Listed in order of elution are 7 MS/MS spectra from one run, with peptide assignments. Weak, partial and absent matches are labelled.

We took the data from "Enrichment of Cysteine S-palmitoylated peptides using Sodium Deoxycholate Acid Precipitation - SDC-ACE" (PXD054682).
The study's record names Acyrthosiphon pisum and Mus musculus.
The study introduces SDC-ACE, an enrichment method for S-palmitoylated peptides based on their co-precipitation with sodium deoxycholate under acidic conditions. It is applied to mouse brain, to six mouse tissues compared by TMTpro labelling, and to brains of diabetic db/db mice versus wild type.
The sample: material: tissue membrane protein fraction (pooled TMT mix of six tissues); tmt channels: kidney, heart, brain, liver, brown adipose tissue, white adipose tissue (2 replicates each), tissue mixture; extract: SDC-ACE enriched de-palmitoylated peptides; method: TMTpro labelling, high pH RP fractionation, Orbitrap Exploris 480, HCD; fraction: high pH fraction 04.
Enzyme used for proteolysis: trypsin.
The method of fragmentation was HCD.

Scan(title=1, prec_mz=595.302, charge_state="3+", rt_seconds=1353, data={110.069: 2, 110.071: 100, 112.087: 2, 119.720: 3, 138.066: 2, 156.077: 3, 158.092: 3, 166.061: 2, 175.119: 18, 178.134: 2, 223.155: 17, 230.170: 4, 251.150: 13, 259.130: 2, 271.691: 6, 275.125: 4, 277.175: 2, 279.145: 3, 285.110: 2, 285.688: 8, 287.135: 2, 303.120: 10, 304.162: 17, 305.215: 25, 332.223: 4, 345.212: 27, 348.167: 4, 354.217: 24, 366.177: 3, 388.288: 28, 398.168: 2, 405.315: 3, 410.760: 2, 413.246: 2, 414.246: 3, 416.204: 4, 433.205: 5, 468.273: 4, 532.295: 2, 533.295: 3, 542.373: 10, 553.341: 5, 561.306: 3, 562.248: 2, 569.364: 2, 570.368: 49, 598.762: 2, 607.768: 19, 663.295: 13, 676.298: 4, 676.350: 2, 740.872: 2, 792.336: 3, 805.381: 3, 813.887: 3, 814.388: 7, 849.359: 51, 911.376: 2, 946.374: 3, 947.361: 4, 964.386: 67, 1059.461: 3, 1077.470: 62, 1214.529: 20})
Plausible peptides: {"(tmtpro)-KHHLDGETEEER": "toss-up", "K(tmtpro)HHLDGETEEER": "toss-up"}
The site of the modification is ambiguous.
Identified fragments (first sequence):
* 110.07 = imm H
* 112.09 = imm R-NH3
* 158.09 = y1-NH3
* 175.12 = y1
* 223.16 = internal HL-CO
* 251.15 = internal HL
* 275.13 = internal HH
* 277.18 = b2-NH3++
* 285.69 = b2++
* 287.14 = y2-NH3
* 304.16 = y2
* 305.22 = tag ion
* 345.21 = b3-H2O++
* 354.22 = b3++
* 366.18 = internal HLD
* 405.32 = a1
* 410.76 = b4++
* 433.21 = y3
* 468.27 = b5++
* 542.37 = a2
* 553.34 = b2-NH3
* 561.31 = b7++
* 562.25 = y4
* 570.37 = b2
* 598.76 = y10-H2O++
* 607.77 = y10++
* 663.30 = y5
* 676.30 = y11++
* 676.35 = b9++
* 740.87 = b10++
* 792.34 = y6
* 849.36 = y7
* 946.37 = y8-H2O
* 947.36 = y8-NH3
* 964.39 = y8
* 1059.46 = y9-H2O
* 1077.47 = y9
* 1214.53 = y10

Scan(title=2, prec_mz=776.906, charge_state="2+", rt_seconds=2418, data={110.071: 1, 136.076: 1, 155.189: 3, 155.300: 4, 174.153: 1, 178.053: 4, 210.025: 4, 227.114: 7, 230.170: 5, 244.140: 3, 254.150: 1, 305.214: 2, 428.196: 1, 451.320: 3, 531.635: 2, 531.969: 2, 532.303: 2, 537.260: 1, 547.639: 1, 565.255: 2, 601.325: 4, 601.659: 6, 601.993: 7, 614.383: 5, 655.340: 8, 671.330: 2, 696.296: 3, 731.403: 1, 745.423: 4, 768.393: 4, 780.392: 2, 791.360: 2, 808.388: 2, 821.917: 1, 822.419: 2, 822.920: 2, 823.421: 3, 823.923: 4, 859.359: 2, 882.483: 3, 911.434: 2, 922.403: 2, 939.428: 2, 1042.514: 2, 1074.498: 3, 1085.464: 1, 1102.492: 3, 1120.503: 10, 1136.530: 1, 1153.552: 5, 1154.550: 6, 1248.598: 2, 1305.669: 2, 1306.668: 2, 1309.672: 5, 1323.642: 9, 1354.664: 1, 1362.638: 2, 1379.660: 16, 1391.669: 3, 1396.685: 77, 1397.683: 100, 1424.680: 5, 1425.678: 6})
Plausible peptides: {"SRPGLC(cam)HMYK(tmtpro)": "near certain"}
Identified fragments:
* 110.07 = imm H
* 136.08 = imm Y
* 227.11 = b2-NH3
* 244.14 = b2
* 305.21 = tag ion
* 451.32 = y1
* 614.38 = y2
* 655.34 = y8++
* 671.33 = b6
* 745.42 = y3
* 768.39 = precursor-NH3++
* 780.39 = a7
* 791.36 = b7-NH3
* 808.39 = b7
* 882.48 = y4
* 911.43 = a8
* 922.40 = b8-NH3
* 939.43 = b8
* 1042.51 = y5
* 1074.50 = a9
* 1085.46 = b9-NH3
* 1102.49 = b9
* 1309.67 = y8

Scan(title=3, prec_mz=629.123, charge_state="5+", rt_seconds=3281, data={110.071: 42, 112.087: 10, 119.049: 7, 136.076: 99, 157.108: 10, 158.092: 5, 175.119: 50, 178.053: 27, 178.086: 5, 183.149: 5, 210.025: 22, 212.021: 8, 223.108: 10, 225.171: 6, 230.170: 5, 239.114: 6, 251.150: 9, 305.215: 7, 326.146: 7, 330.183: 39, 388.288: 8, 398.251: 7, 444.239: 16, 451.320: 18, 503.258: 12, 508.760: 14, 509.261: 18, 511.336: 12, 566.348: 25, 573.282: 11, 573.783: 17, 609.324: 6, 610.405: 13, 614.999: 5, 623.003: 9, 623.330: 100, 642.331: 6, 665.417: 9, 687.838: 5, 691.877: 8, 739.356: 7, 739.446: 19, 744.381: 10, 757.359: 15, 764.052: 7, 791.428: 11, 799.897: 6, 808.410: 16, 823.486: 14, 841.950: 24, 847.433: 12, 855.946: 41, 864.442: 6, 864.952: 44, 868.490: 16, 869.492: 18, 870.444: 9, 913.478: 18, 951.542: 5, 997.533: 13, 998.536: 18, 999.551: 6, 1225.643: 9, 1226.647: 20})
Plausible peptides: {"YSTHLHLAEDC(cam)MK(tmtpro)HYQGTVDK(tmtpro)": "very likely"}
Identified fragments:
* 110.07 = imm H
* 136.08 = imm Y
* 223.11 = a2
* 305.22 = tag ion
* 326.15 = internal STH
* 451.32 = y1
* 566.35 = y2
* 665.42 = y3
* 739.36 = b6
* 764.05 = y14+++
* 823.49 = y5
* 847.43 = y16+++
* 951.54 = y6

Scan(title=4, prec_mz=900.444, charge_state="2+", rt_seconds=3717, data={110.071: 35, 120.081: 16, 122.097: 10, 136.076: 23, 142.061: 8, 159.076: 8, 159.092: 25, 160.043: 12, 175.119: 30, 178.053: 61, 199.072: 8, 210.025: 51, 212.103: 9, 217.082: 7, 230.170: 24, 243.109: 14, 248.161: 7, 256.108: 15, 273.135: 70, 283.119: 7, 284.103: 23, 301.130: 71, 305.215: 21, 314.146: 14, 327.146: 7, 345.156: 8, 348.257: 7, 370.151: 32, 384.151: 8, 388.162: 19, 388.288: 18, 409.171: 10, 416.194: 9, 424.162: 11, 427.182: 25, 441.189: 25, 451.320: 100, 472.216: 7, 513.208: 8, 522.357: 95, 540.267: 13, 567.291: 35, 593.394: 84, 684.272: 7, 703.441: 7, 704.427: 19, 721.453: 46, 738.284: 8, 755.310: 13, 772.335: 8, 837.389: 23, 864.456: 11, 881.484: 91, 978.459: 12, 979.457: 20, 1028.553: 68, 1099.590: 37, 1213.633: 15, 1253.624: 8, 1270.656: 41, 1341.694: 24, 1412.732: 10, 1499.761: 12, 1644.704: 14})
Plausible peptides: {"NWSAAGNAFC(cam)QAAK(tmtpro)": "near certain"}
Identified fragments:
* 120.08 = imm F
* 159.08 = internal SA
* 159.09 = imm W
* 243.11 = internal AGN
* 273.14 = a2
* 283.12 = b2-H2O
* 284.10 = b2-NH3
* 301.13 = b2
* 305.22 = tag ion
* 314.15 = internal AAGN
* 327.15 = internal WSA-H2O
* 345.16 = internal WSA
* 370.15 = b3-H2O
* 388.16 = b3
* 416.19 = internal WSAA
* 441.19 = b4-H2O
* 451.32 = y1
* 513.21 = b5-NH3
* 522.36 = y2
* 593.39 = y3
* 684.27 = b7-NH3
* 703.44 = y4-H2O
* 704.43 = y4-NH3
* 721.45 = y4
* 755.31 = b8-NH3
* 772.34 = b8
* 864.46 = y5-NH3
* 881.48 = y5
* 1028.55 = y6
* 1099.59 = y7
* 1213.63 = y8
* 1253.62 = y9-NH3
* 1270.66 = y9
* 1341.69 = y10
* 1412.73 = y11
* 1499.76 = y12

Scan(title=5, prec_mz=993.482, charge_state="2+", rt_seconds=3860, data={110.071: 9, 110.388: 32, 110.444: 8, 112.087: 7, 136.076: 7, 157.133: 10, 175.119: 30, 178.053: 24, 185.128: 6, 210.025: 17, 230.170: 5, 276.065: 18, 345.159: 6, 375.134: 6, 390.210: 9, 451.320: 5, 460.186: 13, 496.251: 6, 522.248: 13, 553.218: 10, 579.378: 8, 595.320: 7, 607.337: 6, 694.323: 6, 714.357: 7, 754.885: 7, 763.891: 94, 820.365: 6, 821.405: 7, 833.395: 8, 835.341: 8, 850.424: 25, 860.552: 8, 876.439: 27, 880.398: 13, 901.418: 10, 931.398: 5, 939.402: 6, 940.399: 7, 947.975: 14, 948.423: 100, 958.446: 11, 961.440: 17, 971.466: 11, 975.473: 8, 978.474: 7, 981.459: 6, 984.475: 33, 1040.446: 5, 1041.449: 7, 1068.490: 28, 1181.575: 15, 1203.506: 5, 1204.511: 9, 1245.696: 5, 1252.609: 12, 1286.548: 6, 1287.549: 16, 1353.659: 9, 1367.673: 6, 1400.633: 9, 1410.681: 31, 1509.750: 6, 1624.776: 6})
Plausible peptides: {"ALC(cam)DVGTAISC(cam)SRVFSSR": "very likely"}
Identified fragments:
* 112.09 = imm R-NH3
* 157.13 = a2
* 175.12 = y1
* 185.13 = b2
* 345.16 = b3
* 375.13 = internal C(cam)DV
* 460.19 = b4
* 496.25 = y4
* 595.32 = y5
* 714.36 = y13++
* 754.89 = y14-H2O++
* 763.89 = y14++
* 821.41 = y15++
* 901.42 = y16++
* 981.46 = y8-NH3
* 984.48 = precursor-H2O++
* 1068.49 = y9-NH3
* 1181.58 = y10-NH3
* 1252.61 = y11-NH3
* 1353.66 = y12-NH3
* 1410.68 = y13-NH3
* 1509.75 = y14-NH3
* 1624.78 = y15-NH3

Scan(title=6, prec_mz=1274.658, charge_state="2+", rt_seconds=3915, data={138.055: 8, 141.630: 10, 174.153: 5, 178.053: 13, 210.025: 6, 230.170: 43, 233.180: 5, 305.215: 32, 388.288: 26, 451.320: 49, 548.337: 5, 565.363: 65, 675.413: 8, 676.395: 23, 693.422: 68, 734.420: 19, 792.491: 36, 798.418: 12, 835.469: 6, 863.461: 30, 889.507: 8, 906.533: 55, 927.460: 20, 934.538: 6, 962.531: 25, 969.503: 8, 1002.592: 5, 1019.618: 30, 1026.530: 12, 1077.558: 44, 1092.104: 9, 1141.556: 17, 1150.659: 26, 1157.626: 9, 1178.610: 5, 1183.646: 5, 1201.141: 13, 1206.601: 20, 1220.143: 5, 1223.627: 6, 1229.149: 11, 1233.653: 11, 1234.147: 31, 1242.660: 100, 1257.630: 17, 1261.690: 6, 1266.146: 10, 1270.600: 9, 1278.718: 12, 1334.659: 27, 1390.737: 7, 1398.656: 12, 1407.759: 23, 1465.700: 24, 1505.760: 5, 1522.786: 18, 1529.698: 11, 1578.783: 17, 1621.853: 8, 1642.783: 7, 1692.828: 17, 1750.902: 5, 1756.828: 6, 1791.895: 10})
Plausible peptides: {"M(ox)SMK(tmtpro)EVDEQMLNVQNK(tmtpro)": "likely", "MSM(ox)K(tmtpro)EVDEQMLNVQNK(tmtpro)": "long shot"}
The site of the modification is ambiguous.
Identified fragments (first sequence):
* 305.22 = tag ion
* 451.32 = y1
* 548.34 = y2-NH3
* 565.36 = y2
* 675.41 = y3-H2O
* 676.40 = y3-NH3
* 693.42 = y3
* 734.42 = b4-CH4SO
* 792.49 = y4
* 798.42 = b4
* 863.46 = b5-CH4SO
* 889.51 = y5-NH3
* 906.53 = y5
* 927.46 = b5
* 962.53 = b6-CH4SO
* 1002.59 = y6-NH3
* 1019.62 = y6
* 1026.53 = b6
* 1077.56 = b7-CH4SO
* 1092.10 = y13++
* 1141.56 = b7
* 1150.66 = y7
* 1157.63 = y14++
* 1201.14 = y15++
* 1206.60 = b8-CH4SO
* 1242.66 = precursor-CH4SO++
* 1261.69 = y8-NH3
* 1266.15 = precursor-NH3++
* 1270.60 = b8
* 1278.72 = y8
* 1334.66 = b9-CH4SO
* 1390.74 = y9-NH3
* 1398.66 = b9
* 1407.76 = y9
* 1465.70 = b10-CH4SO
* 1505.76 = y10-NH3
* 1522.79 = y10
* 1529.70 = b10
* 1578.78 = b11-CH4SO
* 1621.85 = y11
* 1642.78 = b11
* 1692.83 = b12-CH4SO
* 1750.90 = y12
* 1756.83 = b12
* 1791.90 = b13-CH4SO

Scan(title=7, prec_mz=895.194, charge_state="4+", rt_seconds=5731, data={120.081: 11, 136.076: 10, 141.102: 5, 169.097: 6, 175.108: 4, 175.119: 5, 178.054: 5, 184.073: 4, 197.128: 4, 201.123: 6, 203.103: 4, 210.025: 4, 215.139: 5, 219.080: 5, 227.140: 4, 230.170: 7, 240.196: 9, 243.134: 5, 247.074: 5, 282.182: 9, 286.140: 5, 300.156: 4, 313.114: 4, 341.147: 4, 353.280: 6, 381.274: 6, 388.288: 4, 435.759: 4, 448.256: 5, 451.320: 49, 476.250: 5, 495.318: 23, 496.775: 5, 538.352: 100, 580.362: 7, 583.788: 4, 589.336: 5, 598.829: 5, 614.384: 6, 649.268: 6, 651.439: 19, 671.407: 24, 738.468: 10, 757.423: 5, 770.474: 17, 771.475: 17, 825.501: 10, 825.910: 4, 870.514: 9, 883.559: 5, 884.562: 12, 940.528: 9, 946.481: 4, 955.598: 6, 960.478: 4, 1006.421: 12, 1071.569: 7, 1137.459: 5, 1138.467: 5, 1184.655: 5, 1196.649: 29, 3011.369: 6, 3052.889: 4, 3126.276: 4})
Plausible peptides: {"TTTSEELEDMLESGNPAIFASGIIMDSSISK(tmtpro)": "very likely"}
Identified fragments:
* 120.08 = imm F
* 141.10 = internal PA-CO
* 169.10 = internal PA
* 175.11 = a2
* 201.12 = internal SI
* 203.10 = b2
* 215.14 = internal EL-CO
* 219.08 = internal DM-CO
* 243.13 = internal EL
* 247.07 = internal DM
* 282.18 = internal PAI
* 286.14 = b3-H2O
* 451.32 = y1
* 538.35 = y2
* 649.27 = b6
* 651.44 = y3
* 738.47 = y4
* 825.50 = y5
* 940.53 = y6
* 1006.42 = b9
* 1071.57 = y7
* 1137.46 = b10
* 1138.47 = b10 13C
* 1184.66 = y8